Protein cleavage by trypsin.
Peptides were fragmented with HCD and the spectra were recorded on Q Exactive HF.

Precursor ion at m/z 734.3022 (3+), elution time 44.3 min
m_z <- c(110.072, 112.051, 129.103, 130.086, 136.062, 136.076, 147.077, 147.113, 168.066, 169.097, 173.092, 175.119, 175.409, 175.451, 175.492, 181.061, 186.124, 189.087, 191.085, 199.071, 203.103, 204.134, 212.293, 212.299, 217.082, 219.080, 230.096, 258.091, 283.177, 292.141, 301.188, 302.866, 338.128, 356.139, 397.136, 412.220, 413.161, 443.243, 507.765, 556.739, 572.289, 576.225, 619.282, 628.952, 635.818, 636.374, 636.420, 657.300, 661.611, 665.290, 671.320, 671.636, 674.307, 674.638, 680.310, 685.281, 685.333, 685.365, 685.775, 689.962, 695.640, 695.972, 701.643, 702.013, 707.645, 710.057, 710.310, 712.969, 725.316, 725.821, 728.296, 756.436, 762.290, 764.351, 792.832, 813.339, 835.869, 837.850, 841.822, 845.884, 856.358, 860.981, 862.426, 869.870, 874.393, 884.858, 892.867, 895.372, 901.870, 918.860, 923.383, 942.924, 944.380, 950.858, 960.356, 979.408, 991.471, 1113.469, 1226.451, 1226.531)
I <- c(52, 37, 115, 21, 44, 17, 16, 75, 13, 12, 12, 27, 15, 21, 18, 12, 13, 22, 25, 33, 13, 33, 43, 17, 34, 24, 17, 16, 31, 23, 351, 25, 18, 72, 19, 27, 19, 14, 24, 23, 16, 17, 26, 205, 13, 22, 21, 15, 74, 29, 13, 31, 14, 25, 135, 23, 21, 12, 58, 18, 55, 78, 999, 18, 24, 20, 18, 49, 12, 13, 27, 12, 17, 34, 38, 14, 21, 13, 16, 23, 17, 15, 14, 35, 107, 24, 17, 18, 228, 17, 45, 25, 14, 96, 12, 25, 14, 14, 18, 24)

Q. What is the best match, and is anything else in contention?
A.
- M[Oxidation]AHGYGEES[Phospho]EEERGLEPGK [99%]

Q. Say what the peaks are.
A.
m/z 147.113: y1
m/z 204.134: y2
m/z 301.188: y3
m/z 756.436: y7
m/z 443.243: y8++
m/z 507.765: y9++
m/z 572.289: y10++
m/z 813.339: y14++
m/z 923.383: y16++
m/z 661.611: y17+++
m/z 219.080: b2
m/z 356.139: b3
m/z 413.161: b4
m/z 576.225: b5
m/z 762.290: b7
m/z 950.858: b16++
m/z 129.103: y1-H2O
m/z 130.086: y1-NH3
m/z 186.124: y2-H2O
m/z 283.177: y3-H2O
m/z 412.220: y4-H2O
m/z 671.320: y12-H3PO4++
m/z 764.351: y14-H3PO4++
m/z 845.884: y15-H3PO4++
m/z 874.393: y16-H3PO4++
m/z 942.924: y17-H3PO4++
m/z 292.141: b3-CH4SO
m/z 338.128: b3-H2O
m/z 960.356: b9-H3PO4
m/z 901.870: b16-H3PO4++
m/z 191.085: a2
m/z 701.643: p-H3PO4+++
m/z 712.969: p-CH4SO+++
m/z 728.296: p-H2O+++
m/z 110.072: H immonium
m/z 136.076: Y immonium